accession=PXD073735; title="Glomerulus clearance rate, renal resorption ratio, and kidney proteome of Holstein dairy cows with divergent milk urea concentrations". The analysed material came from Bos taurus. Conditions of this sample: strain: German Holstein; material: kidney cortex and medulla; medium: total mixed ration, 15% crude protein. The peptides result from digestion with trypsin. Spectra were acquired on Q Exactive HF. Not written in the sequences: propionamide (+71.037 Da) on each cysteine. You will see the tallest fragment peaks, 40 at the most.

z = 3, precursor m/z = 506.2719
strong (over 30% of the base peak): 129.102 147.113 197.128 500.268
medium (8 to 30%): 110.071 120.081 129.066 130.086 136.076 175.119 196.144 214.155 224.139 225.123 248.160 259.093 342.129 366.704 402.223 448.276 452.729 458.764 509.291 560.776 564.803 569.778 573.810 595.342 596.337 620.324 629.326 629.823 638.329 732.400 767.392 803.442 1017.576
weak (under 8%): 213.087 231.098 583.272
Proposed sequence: QIEETLAHFSLTK
Estimated confidence: near certain, 99%
Molecular formula: C68H109N17O22
Mass error: +0.4 ppm
Matched intensity: 74%
Bond coverage: 10 of 12
Protein: hexokinase (HK1, A0A3Q1M0F0)
Position in protein: 547-559
Species: Bos taurus
Precursor neutral mass: 1515.794 Da
Matched peaks: precursor-H2O 3+ = 500.268 | y1 = 147.113 | y1-H2O = 129.102 | y6 = 732.400 | immonium H = 110.071 | a2 = 214.155 | y7 = 803.442 | y5 = 595.342 | y9 2+ = 509.291 | y1-NH3 = 130.086 | y11-NH3 2+ = 629.823 | y6 2+ = 366.704 | y11-H2O 2+ = 629.326 | b7-H2O = 767.392 | b8-H2O 2+ = 452.729 | y2 = 248.160 | y7 2+ = 402.223 | immonium F = 120.081 | y10-H2O 2+ = 564.803 | b2-NH3 = 225.123 | y11 2+ = 638.329 | y4 = 448.276 | y8 2+ = 458.764 | b2-H2O = 224.139 | b10-H2O 2+ = 569.778 | y10 2+ = 573.810 | y9 = 1017.576 | int. EE = 259.093 | b5-H2O = 583.272 | int. ET-H2O = 213.087 | int. ET = 231.098